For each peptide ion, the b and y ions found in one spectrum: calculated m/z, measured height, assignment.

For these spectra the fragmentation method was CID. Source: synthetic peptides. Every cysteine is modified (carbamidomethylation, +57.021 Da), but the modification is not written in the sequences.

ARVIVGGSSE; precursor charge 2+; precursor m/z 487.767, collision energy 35
```text
Mz 148.060 Int 9.89 "y1"
Mz 228.146 Int 4.39 "b2"
Mz 235.092 Int 29.66 "y2"
Mz 322.124 Int 9.89 "y3"
Mz 327.214 Int 10.99 "b3"
Mz 370.724 Int 3.30 "b8^2"
Mz 379.146 Int 6.59 "y4"
Mz 414.240 Int 9.89 "b9^2"
Mz 436.167 Int 68.12 "y5"
Mz 440.298 Int 59.33 "b4"
Mz 452.248 Int 2.20 "y9^2"
Mz 535.236 Int 46.14 "y6"
Mz 539.366 Int 100.00 "b5"
Mz 596.388 Int 15.38 "b6"
Mz 648.320 Int 4.39 "y7"
Mz 653.409 Int 24.17 "b7"
Mz 740.441 Int 41.75 "b8"
Mz 747.388 Int 9.89 "y8"
Mz 827.473 Int 40.65 "b9"
```

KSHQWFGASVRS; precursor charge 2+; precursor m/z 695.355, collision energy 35
```text
Mz 216.134 Int 1.00 "b2"
Mz 262.151 Int 3.00 "y2"
Mz 353.193 Int 14.00 "b3"
Mz 361.219 Int 4.00 "y3"
Mz 362.193 Int 2.00 "y7^2"
Mz 436.214 Int 2.00 "b7^2"
Mz 448.251 Int 11.00 "y4"
Mz 471.733 Int 2.00 "b8^2"
Mz 481.252 Int 6.00 "b4"
Mz 515.249 Int 3.00 "b9^2"
Mz 519.289 Int 15.00 "y5"
Mz 564.783 Int 2.00 "b10^2"
Mz 576.310 Int 41.99 "y6"
Mz 587.791 Int 96.00 "y10^2"
Mz 631.307 Int 43.99 "y11^2"
Mz 642.833 Int 66.99 "b11^2"
Mz 667.331 Int 17.00 "b5"
Mz 723.378 Int 56.98 "y7"
Mz 814.399 Int 15.00 "b6"
Mz 871.421 Int 4.00 "b7"
Mz 909.458 Int 100.00 "y8"
Mz 942.458 Int 7.00 "b8"
Mz 1029.490 Int 3.00 "b9"
Mz 1037.516 Int 60.01 "y9"
Mz 1128.558 Int 3.00 "b10"
Mz 1174.575 Int 15.00 "y10"
Mz 1261.607 Int 16.00 "y11"
```

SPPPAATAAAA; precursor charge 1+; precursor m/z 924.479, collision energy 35
```text
Mz 450.235 Int 1.00 "b5"
Mz 521.272 Int 7.00 "b6"
Mz 622.320 Int 7.00 "b7"
Mz 643.341 Int 2.00 "y8"
Mz 693.357 Int 20.00 "b8"
Mz 740.394 Int 100.00 "y9"
Mz 764.394 Int 41.99 "b9"
Mz 835.431 Int 77.00 "b10"
Mz 837.446 Int 8.00 "y10"
```

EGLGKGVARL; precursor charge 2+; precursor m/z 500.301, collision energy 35
```text
Mz 187.071 Int 9.00 "b2"
Mz 271.650 Int 2.00 "b6^2"
Mz 288.203 Int 5.00 "y2"
Mz 300.155 Int 6.00 "b3"
Mz 322.216 Int 7.00 "y6^2"
Mz 350.727 Int 17.00 "y7^2"
Mz 357.177 Int 5.00 "b4"
Mz 359.240 Int 16.00 "y3"
Mz 407.269 Int 23.00 "y8^2"
Mz 434.754 Int 77.98 "b9^2"
Mz 435.780 Int 64.99 "y9^2"
Mz 458.309 Int 11.00 "y4"
Mz 485.272 Int 9.00 "b5"
Mz 515.330 Int 100.00 "y5"
Mz 542.293 Int 2.00 "b6"
Mz 641.362 Int 4.00 "b7"
Mz 643.425 Int 13.00 "y6"
Mz 700.446 Int 26.00 "y7"
Mz 712.399 Int 1.00 "b8"
Mz 813.531 Int 2.00 "y8"
Mz 868.500 Int 2.00 "b9"
```

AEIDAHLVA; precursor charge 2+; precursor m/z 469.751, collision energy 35
```text
Mz 189.123 Int 3.33 "y2"
Mz 201.087 Int 43.33 "b2"
Mz 314.171 Int 8.33 "b3"
Mz 369.711 Int 20.00 "y7^2"
Mz 375.693 Int 15.00 "b7^2"
Mz 425.227 Int 83.35 "b8^2"
Mz 429.198 Int 3.33 "b4"
Mz 434.232 Int 1.67 "y8^2"
Mz 439.266 Int 5.00 "y4"
Mz 510.303 Int 8.33 "y5"
Mz 625.330 Int 41.67 "y6"
Mz 637.294 Int 5.00 "b6"
Mz 738.414 Int 100.00 "y7"
Mz 750.378 Int 23.33 "b7"
Mz 849.446 Int 28.34 "b8"
```

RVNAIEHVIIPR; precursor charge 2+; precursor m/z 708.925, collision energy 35
```text
Mz 256.177 Int 3.00 "b2"
Mz 272.172 Int 23.00 "y2"
Mz 342.195 Int 2.00 "b6^2"
Mz 367.737 Int 6.00 "y6^2"
Mz 370.220 Int 6.00 "b3"
Mz 385.256 Int 12.00 "y3"
Mz 410.725 Int 71.00 "b7^2"
Mz 432.259 Int 2.00 "y7^2"
Mz 441.257 Int 9.00 "b4"
Mz 460.259 Int 74.02 "b8^2"
Mz 488.801 Int 1.00 "y8^2"
Mz 498.340 Int 16.00 "y4"
Mz 516.801 Int 48.00 "b9^2"
Mz 524.319 Int 3.00 "y9^2"
Mz 554.341 Int 13.00 "b5"
Mz 573.343 Int 10.00 "b10^2"
Mz 581.341 Int 11.00 "y10^2"
Mz 597.408 Int 15.00 "y5"
Mz 621.870 Int 5.00 "b11^2"
Mz 630.875 Int 12.00 "y11^2"
Mz 683.383 Int 89.99 "b6"
Mz 734.467 Int 100.00 "y6"
Mz 820.442 Int 20.00 "b7"
Mz 863.510 Int 21.00 "y7"
Mz 919.511 Int 15.00 "b8"
Mz 976.594 Int 18.99 "y8"
Mz 1032.595 Int 27.00 "b9"
Mz 1047.631 Int 12.00 "y9"
Mz 1145.679 Int 75.98 "b10"
Mz 1161.674 Int 18.99 "y10"
Mz 1242.732 Int 9.00 "b11"
Mz 1260.742 Int 37.01 "y11"
```

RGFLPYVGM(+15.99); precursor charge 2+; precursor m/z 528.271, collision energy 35
```text
Mz 166.053 Int 17.00 "y1"
Mz 223.075 Int 56.01 "y2"
Mz 322.143 Int 32.01 "y3"
Mz 361.198 Int 3.00 "b3"
Mz 417.237 Int 2.00 "b7^2"
Mz 445.748 Int 11.00 "b8^2"
Mz 474.282 Int 100.00 "b4"
Mz 485.206 Int 9.00 "y4"
Mz 571.335 Int 3.00 "b5"
Mz 582.259 Int 95.02 "y5"
Mz 695.343 Int 3.00 "y6"
Mz 734.398 Int 42.99 "b6"
Mz 833.467 Int 100.00 "b7"
Mz 890.488 Int 35.01 "b8"
```

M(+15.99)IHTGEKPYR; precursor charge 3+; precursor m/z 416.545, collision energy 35
```text
Mz 169.595 Int 5.88 "y2^2"
Mz 175.119 Int 1.96 "y1"
Mz 218.121 Int 11.77 "y3^2"
Mz 261.127 Int 3.92 "b2"
Mz 282.169 Int 3.92 "y4^2"
Mz 338.182 Int 3.92 "y2"
Mz 375.201 Int 11.77 "y6^2"
Mz 398.186 Int 7.84 "b3"
Mz 407.200 Int 3.92 "b7^2"
Mz 425.725 Int 21.57 "y7^2"
Mz 435.235 Int 49.02 "y3"
Mz 494.254 Int 100.00 "y8^2"
Mz 550.796 Int 13.72 "y9^2"
Mz 556.255 Int 25.49 "b5"
Mz 685.297 Int 11.77 "b6"
Mz 749.394 Int 1.96 "y6"
```

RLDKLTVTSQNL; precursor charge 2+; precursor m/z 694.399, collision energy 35
```text
Mz 246.145 Int 5.00 "y2"
Mz 270.192 Int 5.00 "b2"
Mz 364.227 Int 2.00 "b6^2"
Mz 374.203 Int 7.00 "y3"
Mz 385.219 Int 30.00 "b3"
Mz 413.761 Int 4.00 "b7^2"
Mz 461.235 Int 11.00 "y4"
Mz 464.285 Int 4.00 "b8^2"
Mz 502.293 Int 4.00 "y9^2"
Mz 507.801 Int 4.00 "b9^2"
Mz 513.314 Int 21.00 "b4"
Mz 559.806 Int 8.00 "y10^2"
Mz 562.283 Int 39.99 "y5"
Mz 571.830 Int 31.01 "b10^2"
Mz 616.348 Int 4.00 "y11^2"
Mz 626.398 Int 34.01 "b5"
Mz 628.852 Int 100.00 "b11^2"
Mz 661.352 Int 24.00 "y6"
Mz 727.446 Int 23.00 "b6"
Mz 762.399 Int 11.00 "y7"
Mz 826.515 Int 87.01 "b7"
Mz 875.483 Int 9.00 "y8"
Mz 927.562 Int 38.99 "b8"
Mz 1003.578 Int 18.01 "y9"
Mz 1014.594 Int 14.00 "b9"
Mz 1118.605 Int 3.00 "y10"
Mz 1142.653 Int 20.00 "b10"
Mz 1231.689 Int 1.00 "y11"
```

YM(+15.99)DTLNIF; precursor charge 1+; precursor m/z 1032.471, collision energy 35
```text
Mz 426.133 Int 6.00 "b3"
Mz 527.181 Int 3.00 "b4"
Mz 607.345 Int 1.00 "y5"
Mz 640.265 Int 10.00 "b5"
Mz 754.308 Int 14.00 "b6"
Mz 867.392 Int 100.00 "b7"
Mz 869.407 Int 1.00 "y7"
```

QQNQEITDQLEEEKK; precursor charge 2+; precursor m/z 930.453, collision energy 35
```text
Mz 533.293 Int 16.66 "y4"
Mz 802.394 Int 50.00 "y13^2"
Mz 857.400 Int 33.33 "b14^2"
Mz 866.423 Int 33.33 "y14^2"
Mz 903.478 Int 100.00 "y7"
Mz 957.427 Int 16.66 "b8"
Mz 1018.505 Int 33.33 "y8"
Mz 1119.553 Int 66.65 "y9"
Mz 1232.637 Int 33.33 "y10"
Mz 1361.679 Int 16.66 "y11"
```

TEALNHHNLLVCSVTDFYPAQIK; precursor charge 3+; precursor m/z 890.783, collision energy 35
```text
Mz 302.135 Int 1.01 "b3"
Mz 388.255 Int 1.01 "y3"
Mz 459.293 Int 6.06 "y4"
Mz 491.256 Int 1.01 "y8^2"
Mz 515.757 Int 25.24 "b9^2"
Mz 529.262 Int 1.01 "b5"
Mz 556.345 Int 33.33 "y5"
Mz 572.299 Int 41.41 "b10^2"
Mz 591.314 Int 1.01 "y10^2"
Mz 621.833 Int 54.54 "b11^2"
Mz 634.830 Int 1.01 "y11^2"
Mz 666.321 Int 3.03 "b6"
Mz 701.848 Int 51.51 "b12^2"
Mz 714.845 Int 7.07 "y12^2"
Mz 719.409 Int 22.22 "y6"
Mz 745.364 Int 25.24 "b13^2"
Mz 764.379 Int 8.08 "y13^2"
Mz 794.899 Int 56.54 "b14^2"
Mz 803.379 Int 6.06 "b7"
Mz 820.921 Int 4.04 "y14^2"
Mz 845.422 Int 27.27 "b15^2"
Mz 866.477 Int 21.22 "y7"
Mz 877.463 Int 5.05 "y15^2"
Mz 902.936 Int 17.18 "b16^2"
Mz 917.422 Int 4.04 "b8"
Mz 976.470 Int 31.32 "b17^2"
Mz 981.504 Int 21.22 "y8"
Mz 1030.506 Int 8.08 "b9"
Mz 1058.002 Int 65.67 "b18^2"
Mz 1071.544 Int 1.01 "y18^2"
Mz 1082.552 Int 100.00 "y9"
Mz 1106.528 Int 3.03 "b19^2"
Mz 1128.565 Int 5.05 "y19^2"
Mz 1142.047 Int 8.08 "b20^2"
Mz 1143.591 Int 13.13 "b10"
Mz 1181.620 Int 15.15 "y10"
Mz 1185.107 Int 1.01 "y20^2"
Mz 1206.076 Int 23.23 "b21^2"
Mz 1220.626 Int 3.03 "y21^2"
Mz 1242.659 Int 16.16 "b11"
Mz 1262.618 Int 11.11 "b22^2"
Mz 1268.652 Int 24.24 "y11"
Mz 1428.683 Int 18.18 "y12"
Mz 1527.751 Int 4.04 "y13"
Mz 1640.835 Int 1.01 "y14"
```

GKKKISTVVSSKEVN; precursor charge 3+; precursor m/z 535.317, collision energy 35
```text
Mz 186.124 Int 4.00 "b2"
Mz 321.719 Int 2.00 "b6^2"
Mz 332.169 Int 2.00 "y6^2"
Mz 372.242 Int 7.00 "b7^2"
Mz 381.703 Int 7.00 "y7^2"
Mz 421.777 Int 68.99 "b8^2"
Mz 431.237 Int 2.00 "y8^2"
Mz 442.314 Int 3.00 "b4"
Mz 471.311 Int 100.00 "b9^2"
Mz 481.761 Int 8.00 "y9^2"
Mz 489.267 Int 6.00 "y4"
Mz 514.827 Int 20.00 "b10^2"
Mz 525.277 Int 2.00 "y10^2"
Mz 555.398 Int 3.00 "b5"
Mz 558.343 Int 5.00 "b11^2"
Mz 576.299 Int 17.00 "y5"
Mz 622.390 Int 6.00 "b12^2"
Mz 642.430 Int 4.00 "b6"
Mz 645.867 Int 8.00 "y12^2"
Mz 663.331 Int 60.99 "y6"
Mz 686.912 Int 7.00 "b13^2"
Mz 709.914 Int 27.00 "y13^2"
Mz 736.446 Int 58.98 "b14^2"
Mz 743.477 Int 7.00 "b7"
Mz 762.399 Int 36.01 "y7"
Mz 842.546 Int 10.00 "b8"
Mz 861.468 Int 3.00 "y8"
Mz 941.614 Int 2.00 "b9"
```